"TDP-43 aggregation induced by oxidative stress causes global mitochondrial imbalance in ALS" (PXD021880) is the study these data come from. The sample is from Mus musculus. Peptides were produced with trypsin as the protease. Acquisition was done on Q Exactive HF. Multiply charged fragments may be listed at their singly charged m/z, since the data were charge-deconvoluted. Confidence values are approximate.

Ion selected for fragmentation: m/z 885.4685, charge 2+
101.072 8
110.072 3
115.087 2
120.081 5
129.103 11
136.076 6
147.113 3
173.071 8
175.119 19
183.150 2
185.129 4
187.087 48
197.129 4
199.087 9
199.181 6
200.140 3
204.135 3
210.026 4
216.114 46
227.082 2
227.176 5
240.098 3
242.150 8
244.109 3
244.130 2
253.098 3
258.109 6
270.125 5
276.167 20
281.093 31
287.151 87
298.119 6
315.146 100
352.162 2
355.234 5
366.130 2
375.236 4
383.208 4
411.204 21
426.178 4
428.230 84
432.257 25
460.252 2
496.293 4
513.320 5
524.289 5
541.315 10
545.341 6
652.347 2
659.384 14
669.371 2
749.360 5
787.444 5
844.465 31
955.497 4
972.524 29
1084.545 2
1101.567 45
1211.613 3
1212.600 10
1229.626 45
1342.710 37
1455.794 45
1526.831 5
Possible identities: {"(+57.02)-WALLQEQGQNLGVTR": "55%"}
Observed mass: 1768.922 Da
Annotation: imm Q 101.072; y1 175.119; int AL 185.129; int LL-28 199.181; a1 216.114; int LL 227.176; int QE-18 240.098; int LQ 242.150; b1 244.109; int QE 258.109; y2 276.167; a2 287.151; b2 315.146; int LLQ 355.234; y3 375.236; b3 428.230; y4 432.257; a4 513.320; b4 541.315; y5 545.341; b5-17 652.347; y6 659.384; b5 669.371; y7 787.444; y8 844.465; y9-17 955.497; y9 972.524; y10-17 1084.545; y10 1101.567; y11-18 1211.613; y11-17 1212.600; y11 1229.626; y12 1342.710; y13 1455.794; y14 1526.831